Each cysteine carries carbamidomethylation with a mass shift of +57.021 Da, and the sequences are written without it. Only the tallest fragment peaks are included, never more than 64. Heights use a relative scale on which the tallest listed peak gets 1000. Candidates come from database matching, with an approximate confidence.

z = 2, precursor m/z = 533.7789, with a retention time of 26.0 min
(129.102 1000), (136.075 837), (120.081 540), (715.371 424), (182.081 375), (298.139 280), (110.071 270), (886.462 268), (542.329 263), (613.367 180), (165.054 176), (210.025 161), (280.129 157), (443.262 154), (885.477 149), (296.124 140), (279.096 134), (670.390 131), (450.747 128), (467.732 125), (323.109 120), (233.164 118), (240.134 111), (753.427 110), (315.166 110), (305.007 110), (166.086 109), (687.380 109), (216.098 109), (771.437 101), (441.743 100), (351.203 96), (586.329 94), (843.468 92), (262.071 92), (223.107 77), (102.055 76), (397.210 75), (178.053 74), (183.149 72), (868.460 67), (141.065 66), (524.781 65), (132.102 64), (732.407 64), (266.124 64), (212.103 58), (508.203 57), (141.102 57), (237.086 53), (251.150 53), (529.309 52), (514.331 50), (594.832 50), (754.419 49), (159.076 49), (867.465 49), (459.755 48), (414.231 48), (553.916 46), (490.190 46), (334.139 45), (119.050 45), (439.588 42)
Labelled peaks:
* 182.081 = y1
* 296.124 = y2
* 443.262 = b4
* 542.329 = b5
* 613.367 = b6
* 670.390 = b7
* 771.437 = b8
* 885.477 = b9
* 279.096 = y2-NH3
* 508.203 = y5-NH3
* 753.427 = b8-H2O
* 867.465 = b9-H2O
* 868.460 = b9-NH3
* 514.331 = a5
* 315.166 = SQV internal
* 414.231 = SQVV internal
* 136.075 = immonium Y
Match: KSQVVAGTNY - secure, 99%
Modifications: none
Elemental formula: C46H75N13O16
Monoisotopic mass: 1065.5455 Da
Precursor error: -2.1 ppm
Bond coverage: 6 of 9
Species: Homo sapiens
Observed mass: 1065.543 Da
Order taken from the database: K1-V4

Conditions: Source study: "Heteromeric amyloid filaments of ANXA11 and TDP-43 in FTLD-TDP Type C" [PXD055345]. The sample analysed here came from Homo sapiens. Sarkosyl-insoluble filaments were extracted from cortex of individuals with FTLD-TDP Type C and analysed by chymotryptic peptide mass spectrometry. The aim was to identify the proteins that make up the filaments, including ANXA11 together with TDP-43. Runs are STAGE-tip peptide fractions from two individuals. The sample: material: prefrontal cortex, sarkosyl-insoluble filament extract; clinical group: FTLD-TDP type C; extract: sarkosyl-insoluble, chymotrypsin digest; fraction: 1. Proteolysis: chymotrypsin. Spectra were acquired by HCD fragmentation; the instrument was Q Exactive Plus.